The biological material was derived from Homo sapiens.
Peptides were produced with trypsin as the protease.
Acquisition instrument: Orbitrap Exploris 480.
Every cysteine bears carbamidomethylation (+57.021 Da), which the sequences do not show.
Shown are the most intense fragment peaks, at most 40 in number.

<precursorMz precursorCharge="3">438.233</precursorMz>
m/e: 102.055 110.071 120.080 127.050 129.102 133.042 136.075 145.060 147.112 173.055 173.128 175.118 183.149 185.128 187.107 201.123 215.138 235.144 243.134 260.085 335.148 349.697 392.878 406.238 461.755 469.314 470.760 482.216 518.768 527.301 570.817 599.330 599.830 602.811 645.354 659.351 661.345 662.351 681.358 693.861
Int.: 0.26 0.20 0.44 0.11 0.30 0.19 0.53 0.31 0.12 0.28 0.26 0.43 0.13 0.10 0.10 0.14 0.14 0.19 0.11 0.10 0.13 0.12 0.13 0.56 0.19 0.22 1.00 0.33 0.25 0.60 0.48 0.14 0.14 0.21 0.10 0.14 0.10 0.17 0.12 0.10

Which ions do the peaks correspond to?
| m/z | ion |
|---|---|
| 102.06 | imm E |
| 110.07 | imm H |
| 145.06 | a(2)+ |
| 173.06 | b(2)+ |
| 173.13 | SL-CO internal |
| 175.12 | y(1)+ |
| 201.12 | SL internal |
| 215.14 | LE-CO internal |
| 243.13 | LE internal |
| 260.09 | b(3)+ |
| 349.70 | y(5)++ |
| 406.24 | y(6)++ |
| 461.76 | y(7)-H2O++ |
| 470.76 | y(7)++ |
| 527.30 | y(8)++ |
| 570.82 | y(9)++ |
| 599.33 | y(10)++ |
| 599.83 | y(10)++ isotope |
| 681.36 | y(5)-NH3+ |

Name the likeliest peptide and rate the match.
* DGSLELMVHRR - 99%

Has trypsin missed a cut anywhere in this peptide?
Missed cleavages: 1; C-terminal to R10.

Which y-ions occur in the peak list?
y1, y5, y6, y7, y8, y9 and y10.